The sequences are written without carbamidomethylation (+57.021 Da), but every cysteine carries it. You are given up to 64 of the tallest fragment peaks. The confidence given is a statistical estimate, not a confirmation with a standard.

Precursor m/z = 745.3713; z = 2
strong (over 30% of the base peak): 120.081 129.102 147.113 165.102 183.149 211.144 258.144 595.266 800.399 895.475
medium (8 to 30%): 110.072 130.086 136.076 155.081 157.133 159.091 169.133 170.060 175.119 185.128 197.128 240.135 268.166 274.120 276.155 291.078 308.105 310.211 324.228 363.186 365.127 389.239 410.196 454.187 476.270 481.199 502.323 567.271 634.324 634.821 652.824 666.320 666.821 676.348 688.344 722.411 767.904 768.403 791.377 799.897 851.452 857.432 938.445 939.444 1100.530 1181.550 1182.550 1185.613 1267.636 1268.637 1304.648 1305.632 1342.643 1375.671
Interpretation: LASADIETYLLEK plus an aluminium ion in place of three protons (+23.958 Da), site not determined - good
Assigned peaks: {"y1-H2O": 129.102, "y1-NH3": 130.086, "Y immonium": 136.076, "y1": 147.113, "a2": 157.133, "b2": 185.128, "y2-H2O": 258.144, "y2": 276.155, "y3": 389.239, "y4": 502.323, "a6": 567.271, "b6": 595.266, "y7": 895.475}

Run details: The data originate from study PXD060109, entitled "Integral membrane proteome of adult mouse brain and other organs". The sample was obtained from Mus musculus. Experimental condition: genotype: wild type; material: skeletal muscle; extract: integral membrane fraction (carbonate-extracted); time: adult. Digestion was done with trypsin.